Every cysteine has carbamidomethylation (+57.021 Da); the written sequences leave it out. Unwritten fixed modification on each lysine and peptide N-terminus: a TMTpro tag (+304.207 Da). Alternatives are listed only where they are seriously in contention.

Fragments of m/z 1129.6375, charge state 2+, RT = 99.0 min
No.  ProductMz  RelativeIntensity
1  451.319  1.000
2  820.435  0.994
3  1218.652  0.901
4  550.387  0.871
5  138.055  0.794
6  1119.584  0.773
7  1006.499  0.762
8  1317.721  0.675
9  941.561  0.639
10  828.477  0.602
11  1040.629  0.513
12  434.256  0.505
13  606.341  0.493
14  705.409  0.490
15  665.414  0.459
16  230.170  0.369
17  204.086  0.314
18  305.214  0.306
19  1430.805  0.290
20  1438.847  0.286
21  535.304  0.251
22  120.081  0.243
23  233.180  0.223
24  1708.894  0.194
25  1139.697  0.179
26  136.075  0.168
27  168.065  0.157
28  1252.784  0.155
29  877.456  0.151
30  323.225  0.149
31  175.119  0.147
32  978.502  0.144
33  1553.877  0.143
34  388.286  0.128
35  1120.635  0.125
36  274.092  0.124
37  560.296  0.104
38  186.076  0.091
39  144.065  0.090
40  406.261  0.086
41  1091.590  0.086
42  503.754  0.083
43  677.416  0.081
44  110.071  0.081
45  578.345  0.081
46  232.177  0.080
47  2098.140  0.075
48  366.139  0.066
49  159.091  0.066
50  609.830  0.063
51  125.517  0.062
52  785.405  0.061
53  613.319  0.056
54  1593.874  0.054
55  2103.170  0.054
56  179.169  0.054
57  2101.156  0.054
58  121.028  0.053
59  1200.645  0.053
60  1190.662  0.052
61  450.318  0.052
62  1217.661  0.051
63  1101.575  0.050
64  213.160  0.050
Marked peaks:
136.08 Y immonium
213.16 int. LV
305.21 cleaved tag
406.26 a1
434.26 b1
451.32 y1
535.30 b2
550.39 y2
578.35 a3
606.34 b3
665.41 y3
677.42 a4
705.41 b4
820.44 b5
828.48 y4
877.46 b6
941.56 y5
978.50 a7
1006.50 b7
1040.63 y6
1091.59 a8
1101.58 b8-H2O
1119.58 b8
1120.64 parent-H2O++
1139.70 y7
1190.66 a9
1200.65 b9-H2O
1218.65 b9
1252.78 y8
1317.72 b10
1430.81 b11
1438.85 y10
1553.88 y11
1593.87 b12
1708.89 b13
Best match: ETAVDGELVVLYDVK [firm, 99%]
Modified residues: only the fixed ones
Elemental formula: C90[13C]14H170N18[15N]4O32
Calculated monoisotopic mass: 2257.2703 Da
Precursor mass error: -4.3 ppm
Matched intensity: 76%
Bonds covered: 14 of 14
Stretches of unproven order: none

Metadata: Material from Homo sapiens was analysed. Proteins were digested with trypsin. The spectra come from Orbitrap Exploris 480, and fragmentation was by HCD.